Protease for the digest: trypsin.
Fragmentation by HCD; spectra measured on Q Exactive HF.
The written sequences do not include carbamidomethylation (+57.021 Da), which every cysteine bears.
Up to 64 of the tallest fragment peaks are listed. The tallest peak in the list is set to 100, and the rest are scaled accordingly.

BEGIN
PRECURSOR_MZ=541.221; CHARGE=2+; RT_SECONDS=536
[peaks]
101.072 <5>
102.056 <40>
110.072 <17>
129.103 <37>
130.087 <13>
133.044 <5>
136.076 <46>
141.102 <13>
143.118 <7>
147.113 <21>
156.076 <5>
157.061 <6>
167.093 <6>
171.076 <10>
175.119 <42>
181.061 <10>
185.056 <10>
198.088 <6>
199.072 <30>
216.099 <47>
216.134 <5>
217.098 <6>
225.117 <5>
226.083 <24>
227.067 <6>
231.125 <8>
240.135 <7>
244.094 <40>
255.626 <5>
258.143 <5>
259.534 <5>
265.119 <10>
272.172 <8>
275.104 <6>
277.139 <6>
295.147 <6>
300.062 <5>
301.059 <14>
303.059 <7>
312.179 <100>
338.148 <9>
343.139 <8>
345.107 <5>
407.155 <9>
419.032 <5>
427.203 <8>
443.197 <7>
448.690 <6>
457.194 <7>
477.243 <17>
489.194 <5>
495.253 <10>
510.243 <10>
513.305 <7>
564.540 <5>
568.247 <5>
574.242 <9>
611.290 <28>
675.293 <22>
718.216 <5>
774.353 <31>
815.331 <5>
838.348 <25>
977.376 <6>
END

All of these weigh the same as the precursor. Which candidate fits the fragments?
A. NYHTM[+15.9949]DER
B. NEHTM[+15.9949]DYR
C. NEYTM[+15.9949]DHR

Final answer: C, NEYTM[+15.9949]DHR.

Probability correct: 0.99
Matched peaks: 312.179 (y2); 216.099 (a2); 136.076 (Imm-Y); 175.119 (y1); 102.056 (Imm-E); 244.094 (b2); 774.353 (y6-64); 611.290 (y5-64); 838.348 (y6); 226.083 (b2-18); 675.293 (y5); 110.072 (Imm-H); 510.243 (y4-64); 265.119 (int YT); 338.148 (y5^2); 407.155 (b3); 574.242 (y4); 427.203 (y3); 227.067 (b2-17)